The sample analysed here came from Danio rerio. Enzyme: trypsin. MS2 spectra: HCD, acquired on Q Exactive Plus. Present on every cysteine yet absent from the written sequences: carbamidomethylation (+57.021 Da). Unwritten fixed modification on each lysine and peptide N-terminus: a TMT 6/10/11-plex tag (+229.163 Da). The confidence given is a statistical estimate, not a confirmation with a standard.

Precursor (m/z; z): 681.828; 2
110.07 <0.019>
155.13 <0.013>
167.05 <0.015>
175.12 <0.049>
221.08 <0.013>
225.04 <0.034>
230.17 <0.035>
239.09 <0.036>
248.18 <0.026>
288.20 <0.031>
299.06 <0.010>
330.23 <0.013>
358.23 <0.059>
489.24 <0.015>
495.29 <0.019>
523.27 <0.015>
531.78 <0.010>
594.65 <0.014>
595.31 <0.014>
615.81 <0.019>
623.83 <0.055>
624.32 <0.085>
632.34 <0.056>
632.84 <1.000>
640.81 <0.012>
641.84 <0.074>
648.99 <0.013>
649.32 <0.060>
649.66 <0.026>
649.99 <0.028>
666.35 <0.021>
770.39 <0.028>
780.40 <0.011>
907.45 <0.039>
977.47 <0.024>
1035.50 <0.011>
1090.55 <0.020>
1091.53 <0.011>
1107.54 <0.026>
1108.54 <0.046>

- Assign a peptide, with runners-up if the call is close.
  QHGNNQS[Phospho]IR [0.99]

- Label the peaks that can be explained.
  110.07,H immonium
175.12,y1
230.17,whole tag
288.20,y2
330.23,a1
358.23,b1
489.24,b7-H3PO4^2
495.29,b2
632.84,parent-H3PO4^2
649.32,b4-NH3
666.35,b4
770.39,y7-H3PO4
780.40,b5
907.45,y8-H3PO4
977.47,b7-H3PO4
1090.55,b8-H3PO4

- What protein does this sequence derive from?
  Abl interactor 1a isoform X1 (abi1a, A0A8M3AND6), residues 160 to 168.

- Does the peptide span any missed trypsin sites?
  No site was missed.

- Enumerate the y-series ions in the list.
  y1 and y2.